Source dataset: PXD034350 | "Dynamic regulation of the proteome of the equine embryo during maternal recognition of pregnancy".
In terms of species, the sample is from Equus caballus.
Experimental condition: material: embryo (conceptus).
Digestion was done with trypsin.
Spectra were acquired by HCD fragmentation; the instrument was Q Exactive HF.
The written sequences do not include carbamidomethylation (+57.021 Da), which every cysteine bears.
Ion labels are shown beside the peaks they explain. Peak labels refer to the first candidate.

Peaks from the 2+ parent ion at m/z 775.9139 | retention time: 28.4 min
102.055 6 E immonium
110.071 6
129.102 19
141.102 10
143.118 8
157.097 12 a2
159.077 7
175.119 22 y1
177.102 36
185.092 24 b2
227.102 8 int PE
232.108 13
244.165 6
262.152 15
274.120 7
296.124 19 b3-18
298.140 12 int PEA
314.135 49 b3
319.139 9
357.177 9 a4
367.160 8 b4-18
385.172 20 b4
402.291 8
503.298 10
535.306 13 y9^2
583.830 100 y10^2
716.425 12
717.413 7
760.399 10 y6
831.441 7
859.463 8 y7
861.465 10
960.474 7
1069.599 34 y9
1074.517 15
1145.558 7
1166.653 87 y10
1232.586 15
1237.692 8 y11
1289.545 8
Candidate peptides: {"SPEAPPLVNEDVKR": "secure, 99%"}
Chemical formula: C67H111N19O23
Theoretical neutral mass: 1549.8100 Da
Precursor mass error: +2.1 ppm
Matched intensity: 65%
Protein match: Dolichyl-diphosphooligosaccharide--protein glycosyltransferase subunit 1 (RPN1, A0A3Q2HGV6)
Position in protein: 27-40
Specificity: one end was not made by the enzyme
Stretches of unproven order: S1-P2, P6-L7, N9-K13